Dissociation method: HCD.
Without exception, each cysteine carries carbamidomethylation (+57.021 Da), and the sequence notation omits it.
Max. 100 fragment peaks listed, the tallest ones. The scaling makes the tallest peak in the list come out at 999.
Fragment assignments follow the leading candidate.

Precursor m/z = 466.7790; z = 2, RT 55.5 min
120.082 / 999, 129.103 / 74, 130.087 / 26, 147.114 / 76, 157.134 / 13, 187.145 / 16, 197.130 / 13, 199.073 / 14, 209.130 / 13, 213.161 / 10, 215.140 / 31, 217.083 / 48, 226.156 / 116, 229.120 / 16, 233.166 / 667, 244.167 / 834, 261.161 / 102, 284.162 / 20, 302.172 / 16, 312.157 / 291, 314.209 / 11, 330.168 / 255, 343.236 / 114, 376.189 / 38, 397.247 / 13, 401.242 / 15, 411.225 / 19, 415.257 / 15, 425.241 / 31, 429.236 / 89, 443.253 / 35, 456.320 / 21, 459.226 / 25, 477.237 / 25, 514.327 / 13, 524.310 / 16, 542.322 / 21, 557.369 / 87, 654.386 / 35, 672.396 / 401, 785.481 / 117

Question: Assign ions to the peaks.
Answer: 120.082 = immonium F, 129.103 = y1-H2O, 130.087 = y1-NH3, 147.114 = y1, 187.145 = TI-CO internal, 197.130 = VP internal, 199.073 = DT-H2O internal, 213.161 = IV internal, 215.140 = TI internal, 217.083 = DT internal, 226.156 = y2-H2O, 229.120 = LD internal, 233.166 = a2, 244.167 = y2, 261.161 = b2, 312.157 = LDT-H2O internal, 314.209 = TIV internal, 330.168 = LDT internal, 343.236 = y3, 376.189 = b3, 429.236 = DTIV internal, 443.253 = LDTI internal, 456.320 = y4, 459.226 = b4-H2O, 477.237 = b4, 557.369 = y5, 654.386 = y6-H2O, 672.396 = y6, 785.481 = y7

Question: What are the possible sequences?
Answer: FLDTIVPK
Confidence: 0.99